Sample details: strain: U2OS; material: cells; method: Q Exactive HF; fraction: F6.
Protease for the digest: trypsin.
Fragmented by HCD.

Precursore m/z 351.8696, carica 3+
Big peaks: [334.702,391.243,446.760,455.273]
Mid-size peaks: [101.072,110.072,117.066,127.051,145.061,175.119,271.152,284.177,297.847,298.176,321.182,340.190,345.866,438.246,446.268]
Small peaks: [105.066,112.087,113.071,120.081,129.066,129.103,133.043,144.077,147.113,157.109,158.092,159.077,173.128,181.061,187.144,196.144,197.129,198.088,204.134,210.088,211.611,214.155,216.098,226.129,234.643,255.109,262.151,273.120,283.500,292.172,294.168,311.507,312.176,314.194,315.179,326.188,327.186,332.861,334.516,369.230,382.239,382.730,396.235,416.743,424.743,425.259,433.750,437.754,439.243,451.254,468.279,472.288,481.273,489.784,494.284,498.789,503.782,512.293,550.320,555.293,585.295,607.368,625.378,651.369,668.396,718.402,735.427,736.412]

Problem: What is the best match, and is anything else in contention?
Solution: GSQLTVHRR
Assignment confidence: 99%

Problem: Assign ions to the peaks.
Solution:
101.072 Imm-Q
110.072 Imm-H
112.087 Imm-R-NH3
117.066 a(2)
127.051 b(2)-H2O
145.061 b(2)
157.109 y(1)-H2O
158.092 y(1)-NH3
175.119 y(1)
198.088 int SQ-H2O
216.098 int SQ
226.129 y(3)-NH3(2+)
234.643 y(3)(2+)
255.109 b(3)-H2O
273.120 b(3)
284.177 y(4)(2+)
294.168 int HR
314.194 y(2)-NH3
326.188 y(5)-NH3(2+)
332.861 y(8)(3+)
334.702 y(5)(2+)
345.866 parent-H2O(3+)
382.239 y(6)-H2O(2+)
382.730 y(6)-NH3(2+)
391.243 y(6)(2+)
446.268 y(7)-H2O(2+)
446.760 y(7)-NH3(2+)
451.254 y(3)-NH3
455.273 y(7)(2+)
468.279 y(3)
489.784 y(8)-H2O(2+)
494.284 int TVHR
498.789 y(8)(2+)
550.320 y(4)-NH3
651.369 y(5)-NH3
668.396 y(5)